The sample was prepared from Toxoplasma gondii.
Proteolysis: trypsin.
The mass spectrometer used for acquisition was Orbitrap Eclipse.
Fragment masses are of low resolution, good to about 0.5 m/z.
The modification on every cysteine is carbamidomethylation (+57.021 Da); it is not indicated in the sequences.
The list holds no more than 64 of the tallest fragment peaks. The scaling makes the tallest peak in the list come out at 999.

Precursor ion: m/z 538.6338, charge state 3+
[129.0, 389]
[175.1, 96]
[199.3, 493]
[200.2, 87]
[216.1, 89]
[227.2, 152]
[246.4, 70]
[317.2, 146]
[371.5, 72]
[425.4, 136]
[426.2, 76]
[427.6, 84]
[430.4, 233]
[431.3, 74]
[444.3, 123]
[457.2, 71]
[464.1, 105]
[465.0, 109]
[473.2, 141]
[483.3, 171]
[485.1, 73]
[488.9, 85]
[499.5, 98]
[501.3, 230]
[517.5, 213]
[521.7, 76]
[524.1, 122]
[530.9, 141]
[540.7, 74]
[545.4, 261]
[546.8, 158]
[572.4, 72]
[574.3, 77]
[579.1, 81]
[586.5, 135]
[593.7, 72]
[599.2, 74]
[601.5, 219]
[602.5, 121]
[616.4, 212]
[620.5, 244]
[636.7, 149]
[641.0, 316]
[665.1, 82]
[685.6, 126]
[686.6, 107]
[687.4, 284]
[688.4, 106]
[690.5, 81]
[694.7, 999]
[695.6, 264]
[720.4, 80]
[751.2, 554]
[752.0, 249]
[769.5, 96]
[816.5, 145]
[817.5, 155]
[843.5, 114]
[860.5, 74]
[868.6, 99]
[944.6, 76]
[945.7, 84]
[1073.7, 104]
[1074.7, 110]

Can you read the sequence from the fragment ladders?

The precursor at m/z 538.6338, charge 3+, has a neutral mass of 1612.880 Da.

y fragments, read from the C-terminus, starting with one water and one proton (19.018):
y1 175.1: +156.1 = R
y2 246.4: +71.3 = A
y3 317.2: +70.8 = A
y4 430.4: +113.2 = L/I
y5 545.4: +115.0 = D
y6 616.4: +71.0 = A
y7 687.4: +71.0 = A
y8 816.5: +129.1 = E
y9 944.6: +128.1 = K/Q
y10 1073.7: +129.1 = E
End of the y ladder to MH+: 540.2 = a stretch of undetermined residues

Putting the steps together: [540.2]E(K/Q)EAADLAAR. This is not a full sequence. Any L could be I.

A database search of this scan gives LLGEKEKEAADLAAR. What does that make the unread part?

The gap of 540.2 is LLGEK, calculated 540.327.
Its calculated mass is 1612.878 Da, and the precursor gives 1612.880.

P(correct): 0.99
Labelled peaks: 175.1 [y1], 199.3 [a2], 227.2 [b2], 246.4 [y2], 317.2 [y3], 430.4 [y4], 431.3 [y4 M+1], 501.3 [y14+++], 545.4 [y5], 601.5 [y11++], 616.4 [y6], 687.4 [y7], 688.4 [y7 M+1], 694.7 [y13++], 720.4 [b14++], 751.2 [y14++], 816.5 [y8], 944.6 [y9], 1073.7 [y10]